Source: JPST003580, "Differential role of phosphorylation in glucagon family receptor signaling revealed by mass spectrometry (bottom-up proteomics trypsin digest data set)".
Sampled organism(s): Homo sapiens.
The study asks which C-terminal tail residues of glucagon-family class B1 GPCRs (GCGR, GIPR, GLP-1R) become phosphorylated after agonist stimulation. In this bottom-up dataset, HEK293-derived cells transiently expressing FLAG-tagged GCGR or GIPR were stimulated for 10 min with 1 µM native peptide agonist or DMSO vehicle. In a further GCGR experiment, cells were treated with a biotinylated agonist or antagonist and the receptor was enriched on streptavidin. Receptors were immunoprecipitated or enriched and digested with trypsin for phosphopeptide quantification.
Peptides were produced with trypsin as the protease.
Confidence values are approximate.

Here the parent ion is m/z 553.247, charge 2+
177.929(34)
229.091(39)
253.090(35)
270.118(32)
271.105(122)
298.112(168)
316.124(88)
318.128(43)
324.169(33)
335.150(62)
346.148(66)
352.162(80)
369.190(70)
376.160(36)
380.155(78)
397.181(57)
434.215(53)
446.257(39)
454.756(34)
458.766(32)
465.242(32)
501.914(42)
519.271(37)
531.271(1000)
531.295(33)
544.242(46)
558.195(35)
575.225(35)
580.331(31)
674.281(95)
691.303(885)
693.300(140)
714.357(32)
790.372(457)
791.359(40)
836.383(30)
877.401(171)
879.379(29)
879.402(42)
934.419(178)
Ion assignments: y2 +C[Carbamidomethyl]R = 335.15, y3 +V = 434.22, y4 +P = 531.27, y5 +C[Carbamidomethyl] = 691.30, y5^2+ = 346.15, y6 +V = 790.37, y7 +S = 877.40, y8 +G = 934.42, b3 +[Carbamidomethyl]-GGG = 229.09, b4 +S = 316.12, b6 +VC[Carbamidomethyl] = 575.23, y2-NH3 = 318.13, y5-NH3 = 674.28, b4-H2O = 298.11, b5-H2O = 397.18, p-H2O^2+ = 544.24
Peptide candidates:
1. [Carbamidomethyl]-GGGSVC[Carbamidomethyl]PVC[Carbamidomethyl]R 70%
Neutral mass: 1104.479 Da